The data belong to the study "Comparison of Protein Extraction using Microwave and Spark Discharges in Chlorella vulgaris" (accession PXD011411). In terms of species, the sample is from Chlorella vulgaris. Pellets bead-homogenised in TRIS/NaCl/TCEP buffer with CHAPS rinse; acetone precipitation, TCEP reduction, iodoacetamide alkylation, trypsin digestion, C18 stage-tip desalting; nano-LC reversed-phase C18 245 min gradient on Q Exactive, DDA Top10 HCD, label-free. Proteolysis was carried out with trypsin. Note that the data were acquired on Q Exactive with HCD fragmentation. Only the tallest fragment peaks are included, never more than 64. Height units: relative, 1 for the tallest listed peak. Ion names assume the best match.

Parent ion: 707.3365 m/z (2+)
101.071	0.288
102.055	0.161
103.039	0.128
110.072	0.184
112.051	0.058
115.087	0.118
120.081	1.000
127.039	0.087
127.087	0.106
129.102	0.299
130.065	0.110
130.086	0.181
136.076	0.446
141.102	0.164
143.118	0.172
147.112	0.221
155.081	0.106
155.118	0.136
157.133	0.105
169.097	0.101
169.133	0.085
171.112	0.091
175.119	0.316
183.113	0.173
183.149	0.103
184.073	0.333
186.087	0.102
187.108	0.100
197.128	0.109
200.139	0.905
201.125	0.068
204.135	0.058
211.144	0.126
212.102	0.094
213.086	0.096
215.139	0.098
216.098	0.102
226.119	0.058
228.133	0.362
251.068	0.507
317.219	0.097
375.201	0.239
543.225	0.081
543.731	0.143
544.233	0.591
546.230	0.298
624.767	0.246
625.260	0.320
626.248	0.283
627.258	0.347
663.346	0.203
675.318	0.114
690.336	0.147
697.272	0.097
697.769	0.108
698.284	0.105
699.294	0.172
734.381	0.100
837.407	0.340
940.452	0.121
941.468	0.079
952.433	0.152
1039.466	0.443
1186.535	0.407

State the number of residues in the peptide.
Peptide length = 12 residues.

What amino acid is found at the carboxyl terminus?
R = arginine.

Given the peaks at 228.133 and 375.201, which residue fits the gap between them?
The two peaks differ by 147.068; this matches phenylalanine (F), residue mass 147.068.

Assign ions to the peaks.
175.12 → y_1
690.34 → y_6
837.41 → y_7
952.43 → y_8
1186.54 → y_10
228.13 → b_2
375.20 → b_3
1039.47 → b_9
200.14 → a_2
102.06 → E immonium
120.08 → F immonium

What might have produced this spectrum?
1. NLFSDFSEVAER, 99%

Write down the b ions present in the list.
b2, b3 and b9.

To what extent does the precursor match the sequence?
The calculated m/z equals 707.3359; accordingly, the error equals +0.9 ppm.